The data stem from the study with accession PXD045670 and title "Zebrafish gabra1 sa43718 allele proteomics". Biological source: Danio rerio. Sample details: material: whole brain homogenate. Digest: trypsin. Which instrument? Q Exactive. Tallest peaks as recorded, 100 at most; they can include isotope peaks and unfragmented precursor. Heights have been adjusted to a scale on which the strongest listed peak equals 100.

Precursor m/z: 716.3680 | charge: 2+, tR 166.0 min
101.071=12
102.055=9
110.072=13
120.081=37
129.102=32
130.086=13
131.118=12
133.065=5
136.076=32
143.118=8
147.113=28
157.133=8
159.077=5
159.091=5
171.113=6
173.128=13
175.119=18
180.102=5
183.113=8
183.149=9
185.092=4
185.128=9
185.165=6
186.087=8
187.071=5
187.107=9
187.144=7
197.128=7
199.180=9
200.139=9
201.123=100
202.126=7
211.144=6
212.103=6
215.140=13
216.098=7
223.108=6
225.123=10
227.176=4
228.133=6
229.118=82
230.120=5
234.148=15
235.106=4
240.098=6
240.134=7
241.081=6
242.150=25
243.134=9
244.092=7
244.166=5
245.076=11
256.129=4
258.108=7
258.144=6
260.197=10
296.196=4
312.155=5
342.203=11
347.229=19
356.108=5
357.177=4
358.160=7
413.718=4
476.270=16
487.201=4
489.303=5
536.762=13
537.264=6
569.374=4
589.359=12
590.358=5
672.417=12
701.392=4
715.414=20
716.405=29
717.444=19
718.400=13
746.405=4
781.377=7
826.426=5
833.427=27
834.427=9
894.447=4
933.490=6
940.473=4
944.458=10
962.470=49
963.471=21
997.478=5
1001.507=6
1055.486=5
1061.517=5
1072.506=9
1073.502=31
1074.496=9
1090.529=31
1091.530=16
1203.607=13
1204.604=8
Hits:
1. DLLQEDELESLK	confident, 99%
PTMs: none
Molecular formula: C61H102N14O25
Calculated monoisotopic mass: 1430.7141 Da
Precursor error: +5.2 ppm
Intensity explained: 59%
Backbone bonds with an ion: 10 of 11
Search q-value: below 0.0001
From protein: Nuclear pore complex protein Nup133 (nup133, F1QNV4)
Position in protein: 1104-1115
Taxon: Danio rerio
Stretches of unproven order: D1-L2
Fragment ions:
imm(Q)	101.071
imm(E)	102.055
y1-H2O	129.102
y1-NH3	130.086
y1	147.113
int. LL-CO	199.180
a2	201.123
a2 iso1	202.126
int. EL-CO	215.140
int. EL-H2O	225.123
int. LL	227.176
b2	229.118
b2 iso1	230.120
int. QE-H2O	240.098
int. LQ	242.150
int. EL	243.134
int. ED	245.076
int. QE	258.108
y2	260.197
b3	342.203
y3	347.229
int. DEL	358.160
y4	476.270
int. EDEL	487.201
y9-H2O^2	536.762
y9-H2O^2 iso1	537.264
y5	589.359
y5 iso1	590.358
y6	718.400
y7	833.427
y7 iso1	834.427
y8-H2O	944.458
y8	962.470
y8 iso1	963.471
y9-H2O	1072.506
y9-NH3	1073.502
y9-NH3 iso1	1074.496
y9	1090.529
y9 iso1	1091.530
y10	1203.607
y10 iso1	1204.604